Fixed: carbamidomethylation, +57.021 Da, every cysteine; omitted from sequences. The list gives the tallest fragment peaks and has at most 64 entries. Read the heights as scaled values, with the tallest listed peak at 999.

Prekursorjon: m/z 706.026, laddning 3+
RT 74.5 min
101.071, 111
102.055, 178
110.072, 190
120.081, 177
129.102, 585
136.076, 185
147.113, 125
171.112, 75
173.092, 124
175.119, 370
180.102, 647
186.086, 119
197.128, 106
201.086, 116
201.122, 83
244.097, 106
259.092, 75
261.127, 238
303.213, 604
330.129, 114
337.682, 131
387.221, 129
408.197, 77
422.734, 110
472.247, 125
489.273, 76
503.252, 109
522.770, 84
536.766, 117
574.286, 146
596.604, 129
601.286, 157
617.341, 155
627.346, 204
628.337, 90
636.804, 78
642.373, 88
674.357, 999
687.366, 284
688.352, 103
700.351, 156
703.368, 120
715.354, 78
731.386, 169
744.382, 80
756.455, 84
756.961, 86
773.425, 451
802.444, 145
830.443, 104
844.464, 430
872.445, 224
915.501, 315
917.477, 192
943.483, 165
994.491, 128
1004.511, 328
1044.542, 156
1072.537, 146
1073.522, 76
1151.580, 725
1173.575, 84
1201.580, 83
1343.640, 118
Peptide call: KSGETALGQAEEAAVGQADKR
Match probability: 0.99
Other candidates: none
PTMs: none
Chemical formula: C86H146N28O34
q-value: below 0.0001
Source protein: A-kinase anchor protein 5 (Akap5, D3YVF0)
Species: Mus musculus
Precursor neutral mass: 2115.056 Da
Residues the ladder does not order: S2-T5, A18-D19
Ion assignments:
101.071  imm(Q)
102.055  imm(E)
171.112  int LG
173.092  int TA
175.119  y1
186.086  int GQ
201.086  int AE
259.092  int EE
303.213  y2
330.129  int AEE
337.682  y6 2+
387.221  y7 2+
422.734  y8 2+
472.247  b10 2+
489.273  y4
503.252  b5
522.770  y10 2+
536.766  b11 2+
574.286  b6
601.286  b12 2+
617.341  y5
636.804  b13 2+
674.357  y6
687.366  b7
700.351  parent-NH3 3+
715.354  y14 2+
744.382  b8
773.425  y7
844.464  y8
872.445  b9
915.501  y9
943.483  b10
994.491  y20 2+
1044.542  y10
1072.537  b11
1173.575  y11
1201.580  b12
1343.640  b14

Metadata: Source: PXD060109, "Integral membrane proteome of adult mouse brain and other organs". The analysed material came from Mus musculus. Sample conditions: genotype: wild type; material: lung; extract: integral membrane fraction (carbonate-extracted); time: adult. Protein digestion was performed with trypsin.